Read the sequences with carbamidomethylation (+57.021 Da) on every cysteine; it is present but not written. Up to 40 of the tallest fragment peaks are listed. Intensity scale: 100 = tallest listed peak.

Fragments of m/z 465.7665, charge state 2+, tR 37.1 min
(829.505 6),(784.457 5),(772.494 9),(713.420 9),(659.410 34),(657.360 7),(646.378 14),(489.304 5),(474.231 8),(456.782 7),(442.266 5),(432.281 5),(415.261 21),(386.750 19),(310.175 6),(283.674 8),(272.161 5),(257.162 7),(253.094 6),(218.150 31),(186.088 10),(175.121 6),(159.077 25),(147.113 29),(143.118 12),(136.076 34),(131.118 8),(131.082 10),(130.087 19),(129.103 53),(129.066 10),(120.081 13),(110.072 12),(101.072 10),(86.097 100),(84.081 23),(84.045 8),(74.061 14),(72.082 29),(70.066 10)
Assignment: AGGVDVTIAK
Chance of being right: 99%
Modified residues: none
Molecular formula: C40H71N11O14
Calculated monoisotopic mass: 929.5182 Da
Backbone bonds with an ion: 6 of 9
Order taken from the database: A1-G2, D5-V6, T7-I8
Fragment ions:
(829.505 6) <?>,(784.457 5) <y8-H2O>,(772.494 9) <?>,(713.420 9) <?>,(659.410 34) <?>,(657.360 7) <?>,(646.378 14) <y6>,(489.304 5) <?>,(474.231 8) <?>,(456.782 7) <?>,(442.266 5) <?>,(432.281 5) <y4>,(415.261 21) <?>,(386.750 19) <?>,(310.175 6) <?>,(283.674 8) <?>,(272.161 5) <?>,(257.162 7) <?>,(253.094 6) <?>,(218.150 31) <y2>,(186.088 10) <b3>,(175.121 6) <?>,(159.077 25) <?>,(147.113 29) <y1>,(143.118 12) <?>,(136.076 34) <?>,(131.118 8) <?>,(131.082 10) <?>,(130.087 19) <y1-NH3>,(129.103 53) <y1-H2O>,(129.066 10) <b2>,(120.081 13) <?>,(110.072 12) <?>,(101.072 10) <a2>,(86.097 100) <Imm-L/I>,(84.081 23) <Imm-K-NH3>,(84.045 8) <?>,(74.061 14) <Imm-T>,(72.082 29) <Imm-V>,(70.066 10) <?>

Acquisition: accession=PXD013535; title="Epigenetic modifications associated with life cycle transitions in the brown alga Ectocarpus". The sample was obtained from Ectocarpus siliculosus. Sample conditions: strain: Ec32; material: histones from isolated nuclei; extract: acid-extracted histones, SDS-PAGE gel band, protease digest. The protease here was trypsin. Instrument = Q Exactive HF-X; fragmentation = HCD.